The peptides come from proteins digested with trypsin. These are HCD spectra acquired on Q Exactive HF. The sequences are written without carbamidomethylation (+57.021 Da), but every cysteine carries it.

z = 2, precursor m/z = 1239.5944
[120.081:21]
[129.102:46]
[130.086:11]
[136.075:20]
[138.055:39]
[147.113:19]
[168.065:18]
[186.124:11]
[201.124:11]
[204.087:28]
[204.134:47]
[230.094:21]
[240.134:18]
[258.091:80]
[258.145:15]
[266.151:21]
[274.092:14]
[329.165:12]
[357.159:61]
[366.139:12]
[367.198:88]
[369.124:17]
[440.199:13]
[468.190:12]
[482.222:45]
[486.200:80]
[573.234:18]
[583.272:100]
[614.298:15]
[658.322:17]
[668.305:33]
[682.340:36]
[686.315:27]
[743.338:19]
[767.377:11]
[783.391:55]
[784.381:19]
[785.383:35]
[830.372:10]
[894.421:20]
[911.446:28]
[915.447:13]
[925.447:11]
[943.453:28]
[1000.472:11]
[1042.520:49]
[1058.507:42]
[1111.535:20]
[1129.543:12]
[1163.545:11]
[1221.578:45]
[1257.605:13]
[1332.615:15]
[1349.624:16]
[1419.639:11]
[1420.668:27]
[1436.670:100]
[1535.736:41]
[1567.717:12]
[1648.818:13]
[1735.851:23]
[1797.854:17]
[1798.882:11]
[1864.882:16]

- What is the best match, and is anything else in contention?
  KEPCVESLVSQYFQTVTDYGK (99%)

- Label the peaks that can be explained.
  147.11: y1 | 204.13: y2 | 367.20: y3 | 482.22: y4 | 583.27: y5 | 682.34: y6 | 783.39: y7 | 911.45: y8 | 1058.51: y9 | 1221.58: y10 | 1349.62: y11 | 1436.67: y12 | 1535.74: y13 | 1648.82: y14 | 1735.85: y15 | 1864.88: y16 | 258.15: b2 | 614.30: b5 | 743.34: b6 | 830.37: b7 | 943.45: b8 | 1042.52: b9 | 1129.54: b10 | 1257.61: b11 | 1420.67: b12 | 784.38: b13^2+ | 129.10: y1-H2O | 130.09: y1-NH3 | 186.12: y2-H2O | 894.42: y8-NH3 | 1332.62: y11-NH3 | 1419.64: y12-NH3 | 240.13: b2-H2O | 925.45: b8-H2O | 1111.54: b10-H2O | 201.12: internal SL | 230.09: internal PC-CO | 258.09: internal PC | 357.16: internal PCV | 486.20: internal EPCV | 573.23: internal PCVES | 686.32: internal PCVESL | 120.08: imm. F | 136.08: imm. Y

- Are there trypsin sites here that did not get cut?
  1: after K1.

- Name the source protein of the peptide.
  Apolipoprotein A-II (APOA2, P02652), residues 26 to 46.

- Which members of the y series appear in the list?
  y1, y2, y3, y4, y5, y6, y7, y8, y9, y10, y11, y12, y13, y14, y15 and y16.